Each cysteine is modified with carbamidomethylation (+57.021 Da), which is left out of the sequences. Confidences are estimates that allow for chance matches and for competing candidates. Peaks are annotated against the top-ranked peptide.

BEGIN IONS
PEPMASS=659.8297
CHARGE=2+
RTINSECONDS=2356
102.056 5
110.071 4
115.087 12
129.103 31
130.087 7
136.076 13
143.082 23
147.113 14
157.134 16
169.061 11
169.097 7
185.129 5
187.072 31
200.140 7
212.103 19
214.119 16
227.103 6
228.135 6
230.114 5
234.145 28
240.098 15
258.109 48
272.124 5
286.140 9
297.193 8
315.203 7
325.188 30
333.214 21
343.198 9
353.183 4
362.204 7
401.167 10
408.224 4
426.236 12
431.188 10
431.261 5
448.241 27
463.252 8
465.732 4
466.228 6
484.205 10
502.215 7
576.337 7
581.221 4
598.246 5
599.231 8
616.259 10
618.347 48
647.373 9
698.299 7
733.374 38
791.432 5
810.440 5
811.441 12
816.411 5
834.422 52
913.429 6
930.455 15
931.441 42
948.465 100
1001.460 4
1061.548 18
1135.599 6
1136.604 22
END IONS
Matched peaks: [(147.113, "y1"), (234.145, "y2"), (333.214, "y3"), (448.241, "y4"), (618.347, "y6"), (733.374, "y7"), (834.422, "y8"), (948.465, "y9"), (1061.548, "y10"), (187.072, "b2"), (258.109, "b3"), (129.103, "y1-H2O"), (130.087, "y1-NH3"), (315.203, "y3-H2O"), (816.411, "y8-H2O"), (930.455, "y9-H2O"), (931.441, "y9-NH3"), (465.732, "y9-H2O++"), (169.061, "b2-H2O"), (240.098, "b3-H2O"), (353.183, "b4-H2O"), (102.056, "a1"), (230.114, "a3"), (157.134, "AI-CO internal"), (185.129, "AI internal"), (200.140, "IN-CO internal"), (228.135, "IN internal"), (286.140, "DGL internal"), (401.167, "DGLD internal")]
Proposed sequence: EGAINTDGLDVSK, 99%
Modifications: none
Elemental formula: C54H91N15O23
Error: +2.7 ppm
Backbone bonds with an ion: 10 of 12
Source protein: Phosphoenolpyruvate carboxykinase [GTP] (pckG, A0A0B7H049)
Protein positions: 545-557
Order not fixed by the main ion series: E1-G2, G8-L9
Probably mixed in: AAAAEPAKEPEVYALTSGAK (3+), giving b2 143.082, b3 214.119, y4 362.204, y5 463.252, y6 576.337, y7 647.373, y8 810.440, y11 1135.599

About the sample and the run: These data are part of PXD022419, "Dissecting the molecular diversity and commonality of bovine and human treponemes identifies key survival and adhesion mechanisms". Recorded for this sample: organism: Treponema phagedenis; material: cell pellet. The protein sample was treated with trypsin for digestion. Spectrometer: Q Exactive.